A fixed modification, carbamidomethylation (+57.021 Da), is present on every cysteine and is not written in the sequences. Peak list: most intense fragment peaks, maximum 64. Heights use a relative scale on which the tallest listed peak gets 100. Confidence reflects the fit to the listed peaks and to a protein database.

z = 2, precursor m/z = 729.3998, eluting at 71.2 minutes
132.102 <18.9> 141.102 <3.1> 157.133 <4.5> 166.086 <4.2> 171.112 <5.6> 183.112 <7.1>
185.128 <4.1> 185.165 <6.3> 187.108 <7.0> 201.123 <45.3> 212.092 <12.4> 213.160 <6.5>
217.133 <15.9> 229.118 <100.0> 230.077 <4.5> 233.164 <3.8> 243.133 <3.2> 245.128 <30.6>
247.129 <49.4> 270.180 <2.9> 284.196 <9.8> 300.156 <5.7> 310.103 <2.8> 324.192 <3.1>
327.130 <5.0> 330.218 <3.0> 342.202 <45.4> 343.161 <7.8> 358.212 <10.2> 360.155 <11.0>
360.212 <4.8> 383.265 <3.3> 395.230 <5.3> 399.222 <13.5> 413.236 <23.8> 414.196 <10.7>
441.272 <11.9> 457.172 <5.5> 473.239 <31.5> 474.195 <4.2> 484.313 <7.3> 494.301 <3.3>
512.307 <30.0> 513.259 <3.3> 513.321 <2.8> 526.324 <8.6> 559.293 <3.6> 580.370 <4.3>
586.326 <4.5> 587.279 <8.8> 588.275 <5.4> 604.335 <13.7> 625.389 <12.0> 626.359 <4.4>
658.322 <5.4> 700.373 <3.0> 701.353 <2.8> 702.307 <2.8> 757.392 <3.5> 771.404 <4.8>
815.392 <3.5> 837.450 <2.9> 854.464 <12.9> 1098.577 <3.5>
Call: VEIVAINDPFIDL
Probability correct: 99%
Other contenders: none found
Mods: none
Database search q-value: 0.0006
Measured neutral mass: 1456.785 Da
Specificity: one end was not made by the enzyme
Order taken from the database: V1-E2, N7-D8, P9-F10
Fragment matches: 132.10 is y1; 247.13 is y2; 360.21 is y3; 604.34 is y5; 229.12 is b2; 342.20 is b3; 441.27 is b4; 512.31 is b5; 625.39 is b6; 854.46 is b8; 1098.58 is b10; 586.33 is y5-H2O; 701.35 is y6-H2O; 815.39 is y7-H2O; 324.19 is b3-H2O; 494.30 is b5-H2O; 201.12 is a2; 484.31 is a5; 157.13 is int(AI-CO); 171.11 is int(VA); 185.13 is int(AI); 185.17 is int(IV-CO); 213.16 is int(IV); 217.13 is int(PF-CO); 230.08 is int(ND); 243.13 is int(EI); 245.13 is int(PF); 284.20 is int(IVA); 327.13 is int(NDP); 343.16 is int(IND); 358.21 is int(PFI); 360.16 is int(DPF); 413.24 is int(EIVA); 414.20 is int(AIND); 473.24 is int(DPFI); 474.20 is int(NDPF)

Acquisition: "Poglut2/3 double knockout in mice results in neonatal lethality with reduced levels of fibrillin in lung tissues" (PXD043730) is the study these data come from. The origin of the sample is Mus musculus. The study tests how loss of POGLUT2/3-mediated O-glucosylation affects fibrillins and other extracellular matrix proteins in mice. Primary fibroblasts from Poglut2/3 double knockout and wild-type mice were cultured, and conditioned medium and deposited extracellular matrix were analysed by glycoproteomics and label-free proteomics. Enzymatic digestion was performed using trypsin. Acquisition details: instrument Q Exactive, fragmentation HCD.